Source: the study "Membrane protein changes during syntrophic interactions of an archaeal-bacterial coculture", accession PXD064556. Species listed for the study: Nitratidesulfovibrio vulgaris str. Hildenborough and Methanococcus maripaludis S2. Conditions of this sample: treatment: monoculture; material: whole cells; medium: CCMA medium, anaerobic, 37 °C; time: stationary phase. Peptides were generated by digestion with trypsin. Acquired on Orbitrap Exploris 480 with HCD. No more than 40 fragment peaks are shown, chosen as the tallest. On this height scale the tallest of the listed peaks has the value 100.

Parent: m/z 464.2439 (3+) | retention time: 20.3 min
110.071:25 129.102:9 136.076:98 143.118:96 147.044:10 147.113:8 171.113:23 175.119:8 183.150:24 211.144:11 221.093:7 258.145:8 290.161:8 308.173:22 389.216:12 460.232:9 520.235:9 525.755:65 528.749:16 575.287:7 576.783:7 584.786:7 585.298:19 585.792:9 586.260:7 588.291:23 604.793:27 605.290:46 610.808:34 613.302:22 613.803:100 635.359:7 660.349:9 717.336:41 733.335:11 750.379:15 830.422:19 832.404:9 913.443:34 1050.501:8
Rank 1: AVAVHYDFVNQK
Certainty: near certain
Runners-up: n/a
Mods: none
Chemical formula: C64H95N17O18
Calculated mass: 1389.7041 Da
Precursor error: +4.1 ppm
Share of listed intensity explained: 61%
Ion assignments: H immonium at 110.07; y1-H2O at 129.10; Y immonium at 136.08; a2 at 143.12; y1 at 147.11; b2 at 171.11; y2-NH3 at 258.15; int(AVH) at 308.17; y3 at 389.22; y8++ at 525.76; y9++ at 575.29; y10++ at 610.81; b11-H2O++ at 613.80; y5 at 635.36; y6 at 750.38; y7 at 913.44; y8 at 1050.50